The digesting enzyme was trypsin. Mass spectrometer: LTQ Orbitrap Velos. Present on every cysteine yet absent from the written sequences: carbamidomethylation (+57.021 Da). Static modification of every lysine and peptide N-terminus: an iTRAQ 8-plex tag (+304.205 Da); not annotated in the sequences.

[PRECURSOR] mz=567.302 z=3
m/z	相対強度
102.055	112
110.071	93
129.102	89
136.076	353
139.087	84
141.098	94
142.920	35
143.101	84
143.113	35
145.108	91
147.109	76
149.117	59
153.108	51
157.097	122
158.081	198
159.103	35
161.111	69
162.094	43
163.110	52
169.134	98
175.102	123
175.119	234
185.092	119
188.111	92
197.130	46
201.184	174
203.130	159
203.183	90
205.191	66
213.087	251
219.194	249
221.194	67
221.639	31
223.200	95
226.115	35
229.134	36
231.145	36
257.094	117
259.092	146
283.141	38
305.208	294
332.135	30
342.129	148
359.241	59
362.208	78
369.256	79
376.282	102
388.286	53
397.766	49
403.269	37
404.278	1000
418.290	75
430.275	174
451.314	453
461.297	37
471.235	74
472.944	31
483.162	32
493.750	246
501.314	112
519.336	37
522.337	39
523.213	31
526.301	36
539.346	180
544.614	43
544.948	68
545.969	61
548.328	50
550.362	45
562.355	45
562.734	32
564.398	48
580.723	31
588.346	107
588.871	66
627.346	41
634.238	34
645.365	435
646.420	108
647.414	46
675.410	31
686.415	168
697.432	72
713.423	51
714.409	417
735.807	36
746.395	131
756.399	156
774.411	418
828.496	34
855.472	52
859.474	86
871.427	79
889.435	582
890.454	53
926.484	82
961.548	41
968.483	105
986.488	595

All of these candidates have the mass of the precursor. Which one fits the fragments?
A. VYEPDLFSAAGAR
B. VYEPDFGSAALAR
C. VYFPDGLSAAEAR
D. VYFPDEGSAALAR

(D)
How many b and y ions does each candidate match? 2 for A, 7 for B, 8 for C and 13 for D.

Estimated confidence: 99%
Assignments: 175.119 = y1, 359.241 = y3, 430.275 = y4, 501.314 = y5, 588.346 = y6, 645.365 = y7, 774.411 = y8, 889.435 = y9, 986.488 = y10, 493.750 = y10 2+, 404.278 = b1, 714.409 = b3, 926.484 = b5, 229.134 = y2-NH3, 627.346 = y7-H2O, 756.399 = y8-H2O, 871.427 = y9-H2O, 968.483 = y10-H2O, 376.282 = a1, 539.346 = a2, 686.415 = a3, 185.092 = internal PD-CO, 213.087 = internal PD, 342.129 = internal PDE, 102.055 = Imm-E, 136.076 = Imm-Y